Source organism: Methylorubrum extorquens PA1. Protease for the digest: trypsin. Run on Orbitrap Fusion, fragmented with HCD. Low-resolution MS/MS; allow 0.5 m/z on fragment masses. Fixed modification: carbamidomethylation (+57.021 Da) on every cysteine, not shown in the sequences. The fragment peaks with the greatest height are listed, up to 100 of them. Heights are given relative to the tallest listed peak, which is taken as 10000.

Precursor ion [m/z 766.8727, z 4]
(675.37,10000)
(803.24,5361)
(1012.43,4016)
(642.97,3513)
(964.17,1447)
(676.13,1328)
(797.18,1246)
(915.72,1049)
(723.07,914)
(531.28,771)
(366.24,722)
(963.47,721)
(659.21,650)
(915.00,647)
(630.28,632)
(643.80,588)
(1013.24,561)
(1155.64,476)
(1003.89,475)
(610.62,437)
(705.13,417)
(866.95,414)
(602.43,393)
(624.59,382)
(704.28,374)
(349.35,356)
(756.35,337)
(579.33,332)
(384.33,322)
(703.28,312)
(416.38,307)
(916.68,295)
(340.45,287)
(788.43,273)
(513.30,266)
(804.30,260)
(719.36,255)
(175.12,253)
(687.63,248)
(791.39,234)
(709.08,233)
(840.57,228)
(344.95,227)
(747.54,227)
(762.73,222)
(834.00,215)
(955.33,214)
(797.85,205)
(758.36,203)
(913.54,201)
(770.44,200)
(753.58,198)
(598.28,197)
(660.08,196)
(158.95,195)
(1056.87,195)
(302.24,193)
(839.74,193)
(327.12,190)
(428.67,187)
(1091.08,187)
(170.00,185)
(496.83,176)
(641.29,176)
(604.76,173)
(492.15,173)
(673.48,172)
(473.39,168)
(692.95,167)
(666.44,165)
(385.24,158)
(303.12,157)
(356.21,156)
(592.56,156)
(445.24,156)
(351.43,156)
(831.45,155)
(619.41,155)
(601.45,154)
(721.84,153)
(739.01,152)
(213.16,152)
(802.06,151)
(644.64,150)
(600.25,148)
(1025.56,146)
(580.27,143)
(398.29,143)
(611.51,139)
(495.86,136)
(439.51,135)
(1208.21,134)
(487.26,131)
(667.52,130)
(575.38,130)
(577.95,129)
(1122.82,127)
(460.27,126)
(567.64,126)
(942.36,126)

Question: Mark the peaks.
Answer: y1 +R = 175.12, y10 2+ = 602.43, y12 2+ +IK = 723.07, y16 2+ = 915.00, y17 2+ +P = 963.47, y17 3+ = 642.97, y18 2+ +P = 1012.43, y18 3+ = 675.37, y23 3+ = 803.24, b5 = 531.28, b6 +Q = 659.21, b7 +P = 756.35, y23-H2O 3+ or y23-NH3 3+ = 797.18, b6 M+1 = 660.08

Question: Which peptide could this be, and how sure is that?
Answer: ADDNDQPGAGTPPPATDIKPVSITDEMRR, 99%

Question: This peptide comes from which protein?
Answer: DNA gyrase subunit A (gyrA, A0A1P8QMZ6), residues 2 to 30.

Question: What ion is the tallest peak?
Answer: Assignment for m/z 675.37: y18 3+, i.e. the last 18 residues (PPPATDIKPVSITDEMRR), charge 3+.

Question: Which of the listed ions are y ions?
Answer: y1, y10, y12, y16, y17, y18 and y23.

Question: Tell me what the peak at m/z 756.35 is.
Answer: The ion b7 accounts for m/z 756.35: the first 7 residues (ADDNDQP), charge 1+.